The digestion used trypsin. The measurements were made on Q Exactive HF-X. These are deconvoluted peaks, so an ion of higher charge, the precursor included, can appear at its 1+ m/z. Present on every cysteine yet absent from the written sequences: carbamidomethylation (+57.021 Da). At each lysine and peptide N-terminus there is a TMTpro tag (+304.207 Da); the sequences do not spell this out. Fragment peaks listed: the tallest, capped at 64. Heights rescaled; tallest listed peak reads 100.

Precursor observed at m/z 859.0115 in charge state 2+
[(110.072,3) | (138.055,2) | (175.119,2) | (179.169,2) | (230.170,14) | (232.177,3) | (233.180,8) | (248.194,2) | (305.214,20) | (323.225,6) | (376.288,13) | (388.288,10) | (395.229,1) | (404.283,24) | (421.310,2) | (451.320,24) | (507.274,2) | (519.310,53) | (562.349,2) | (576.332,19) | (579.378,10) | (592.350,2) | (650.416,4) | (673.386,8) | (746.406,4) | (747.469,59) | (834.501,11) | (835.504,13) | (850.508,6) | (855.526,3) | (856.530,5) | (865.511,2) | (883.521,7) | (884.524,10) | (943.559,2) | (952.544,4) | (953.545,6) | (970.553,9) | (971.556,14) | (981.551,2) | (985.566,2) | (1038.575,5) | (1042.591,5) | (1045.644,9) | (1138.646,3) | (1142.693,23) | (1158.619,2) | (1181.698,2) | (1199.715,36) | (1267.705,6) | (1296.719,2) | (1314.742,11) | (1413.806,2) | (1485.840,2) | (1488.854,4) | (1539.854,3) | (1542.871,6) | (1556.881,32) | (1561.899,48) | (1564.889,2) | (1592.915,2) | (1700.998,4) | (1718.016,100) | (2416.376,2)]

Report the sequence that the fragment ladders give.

The precursor sits at m/z 859.0115 with charge 2+, so the neutral mass is 1716.008 Da.

y series from the C-terminal end, starting value H2O + H+ (19.018):
y1 451.320: +432.302 = K(+304.21)
y2 579.378: +128.058 = Q
y3 650.416: +71.038 = A
y4 747.469: +97.053 = P
y5 834.501: +87.032 = S
Last y -> MH+ (whole peptide): 882.51 = a gap that this step does not resolve

b series, N-terminal residue first, counted from a proton (1.007):
b1 404.283: +403.276 = V with the terminal +304.21
b2 519.310: +115.027 = D
b3 576.332: +57.022 = G
b4 673.386: +97.054 = P
b6 883.521: +210.135 = maybe L/I + P; order not shown
b7 970.553: +87.032 = S
b9 1138.646: +168.093 = maybe A + P; order not shown
Mass difference, last b ion to MH+ minus H2O: 560.36 = maybe K(+304.21) + Q; order not shown

That gives VDGP[210.135]SPAQK; these steps do not settle the rest.

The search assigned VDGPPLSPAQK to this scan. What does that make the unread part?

210.135 Da is PL, whose residues add up to 210.137.
The peptide's calculated mass is 1716.007 Da.

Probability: 99%
Annotated peaks: whole tag (305.21); a1 (376.29); internal PPLS (395.23); b1 (404.28); y1 (451.32); b2 (519.31); y2-NH3 (562.35); b3 (576.33); y2 (579.38); y3 (650.42); b4 (673.39); y4 (747.47); y5 (834.50); a6 (855.53); b6-H2O (865.51); b6 (883.52); b7-H2O (952.54); b7 (970.55); b9 (1138.65); y10-NH3 (1296.72)